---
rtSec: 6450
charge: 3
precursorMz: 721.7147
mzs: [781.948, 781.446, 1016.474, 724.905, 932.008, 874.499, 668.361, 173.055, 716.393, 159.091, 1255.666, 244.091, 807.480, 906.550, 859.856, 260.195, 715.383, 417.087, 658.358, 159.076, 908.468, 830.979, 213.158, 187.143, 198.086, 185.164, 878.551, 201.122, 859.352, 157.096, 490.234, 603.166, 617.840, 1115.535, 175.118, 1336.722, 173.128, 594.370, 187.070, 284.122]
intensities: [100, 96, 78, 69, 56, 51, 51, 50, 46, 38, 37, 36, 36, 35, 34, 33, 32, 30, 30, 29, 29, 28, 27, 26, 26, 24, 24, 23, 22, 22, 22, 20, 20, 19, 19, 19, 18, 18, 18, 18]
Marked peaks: {"159.076": "internal-TG", "173.055": "b2", "185.164": "internal-VL-CO", "213.158": "internal-VL", "244.091": "internal-DQ", "260.195": "y2", "617.840": "y11²⁺", "668.361": "y12²⁺", "716.393": "y13-NH3²⁺", "724.905": "y13²⁺", "781.446": "y14²⁺", "781.948": "y14²⁺ 13C", "830.979": "y15²⁺", "874.499": "y16²⁺", "908.468": "y8", "932.008": "y17²⁺", "1255.666": "b12"}
Leading candidate: GDQDSVLLTGLRPGTEYTIK [99%]
Modified residues: none; Elemental formula: C94H155N25O33; Calculated mass: 2162.1219 Da; Error: +0.2 ppm; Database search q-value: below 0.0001; Protein match: Fibronectin (FN1, A0A671XN03); Order taken from the database: G1-D2, G10-R12, P13-T18, I19-K20

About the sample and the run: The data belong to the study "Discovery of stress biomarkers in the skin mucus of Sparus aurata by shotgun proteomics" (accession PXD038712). The material is from Sparus aurata. Recorded for this sample: material: skin mucus; treatment: hypoxia. The proteins had been digested by trypsin. Instrument of acquisition: Q Exactive.